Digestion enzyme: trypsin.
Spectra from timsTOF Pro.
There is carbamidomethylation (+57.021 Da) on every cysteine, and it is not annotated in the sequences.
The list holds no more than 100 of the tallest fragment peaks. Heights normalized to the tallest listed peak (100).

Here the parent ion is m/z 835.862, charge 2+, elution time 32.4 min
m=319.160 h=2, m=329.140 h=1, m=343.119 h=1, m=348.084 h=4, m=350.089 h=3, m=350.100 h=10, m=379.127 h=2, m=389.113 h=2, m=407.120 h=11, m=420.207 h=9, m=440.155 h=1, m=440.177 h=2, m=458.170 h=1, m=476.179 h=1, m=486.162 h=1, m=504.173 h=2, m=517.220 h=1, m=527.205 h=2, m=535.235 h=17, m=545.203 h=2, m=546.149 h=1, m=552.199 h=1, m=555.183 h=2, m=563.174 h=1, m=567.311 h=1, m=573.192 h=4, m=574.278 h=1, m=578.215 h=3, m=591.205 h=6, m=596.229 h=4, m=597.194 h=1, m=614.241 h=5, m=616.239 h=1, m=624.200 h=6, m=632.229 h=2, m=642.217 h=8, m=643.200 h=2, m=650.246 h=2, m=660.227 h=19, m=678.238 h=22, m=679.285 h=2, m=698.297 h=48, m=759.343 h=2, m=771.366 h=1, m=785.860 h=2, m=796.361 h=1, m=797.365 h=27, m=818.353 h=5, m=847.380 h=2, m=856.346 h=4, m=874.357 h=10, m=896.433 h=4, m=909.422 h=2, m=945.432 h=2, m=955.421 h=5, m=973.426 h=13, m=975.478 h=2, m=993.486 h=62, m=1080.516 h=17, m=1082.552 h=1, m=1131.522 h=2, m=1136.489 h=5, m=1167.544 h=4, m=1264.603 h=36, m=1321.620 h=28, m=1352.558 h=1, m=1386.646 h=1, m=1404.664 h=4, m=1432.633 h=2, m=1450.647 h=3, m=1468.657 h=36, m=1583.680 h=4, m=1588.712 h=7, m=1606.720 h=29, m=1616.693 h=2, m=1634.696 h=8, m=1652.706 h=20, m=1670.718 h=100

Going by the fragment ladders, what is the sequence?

Precursor neutral mass is 1669.709 Da (m/z 835.862, charge state 2+).

y-ion ladder, read starting at the C-terminus, from H2O plus a proton (19.018):
y ion 319.160: +300.142 = a mass that would fit H + Y, or N + W
y ion 420.207: +101.047 = T
y ion 535.235: +115.028 = D
y ion 698.297: +163.062 = Y
y ion 797.365: +99.068 = V
y ion 896.433: +99.068 = V
y ion 993.486: +97.053 = P
y ion 1080.516: +87.030 = S
y ion 1167.544: +87.028 = S
y ion 1264.603: +97.059 = P
y ion 1321.620: +57.017 = G
y ion 1468.657: +147.037 = M(+15.99)
y ion 1583.680: +115.023 = D
Remaining mass between the last y ion and MH+: 87.04 = S

For the b series, read from the N-terminus and start from a proton (1.007):
b ion 350.100: +349.093 = an unresolved gap
b ion 407.120: +57.020 = G
b ion 504.173: +97.053 = P
b ion 591.205: +87.032 = S
b ion 678.238: +87.033 = S
b ion 874.357: +196.119 = a mass that would fit P + V
b ion 973.426: +99.069 = V
b ion 1136.489: +163.063 = Y
b ion 1352.558: +216.069 = a mass that would fit D + T, or E + S
Difference between MH+ less water and the last b ion: 300.15 = an unresolved gap

So far the sequence reads SDM[Oxidation]GPSSPVVYDT[300.142 Da], with masses in place of the unread parts.

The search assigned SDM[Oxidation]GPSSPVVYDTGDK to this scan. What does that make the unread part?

GDK weighs 300.143, for the gap of 300.142.
Whole peptide: calculated 1669.714 Da, measured 1669.709.

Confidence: 0.99
What each peak is: 319.160 -> y3, 420.207 -> y4, 535.235 -> y5, 698.297 -> y6, 797.365 -> y7, 896.433 -> y8, 993.486 -> y9, 1080.516 -> y10, 1167.544 -> y11, 1264.603 -> y12, 1321.620 -> y13, 1468.657 -> y14, 1583.680 -> y15, 350.100 -> b3, 407.120 -> b4, 504.173 -> b5, 591.205 -> b6, 678.238 -> b7, 874.357 -> b9, 973.426 -> b10, 1136.489 -> b11, 1352.558 -> b13, 517.220 -> y5-H2O, 975.478 -> y9-H2O, 1404.664 -> y14-CH4SO, 1450.647 -> y14-H2O, 389.113 -> b4-H2O, 440.177 -> b5-CH4SO, 486.162 -> b5-H2O, 527.205 -> b6-CH4SO, 573.192 -> b6-H2O, 614.241 -> b7-CH4SO, 660.227 -> b7-H2O, 856.346 -> b9-H2O, 909.422 -> b10-CH4SO, 955.421 -> b10-H2O, 379.127 -> a4, 476.179 -> a5, 650.246 -> a7, 945.432 -> a10, 1670.718 -> precursor, 567.311 -> internal PSSPVV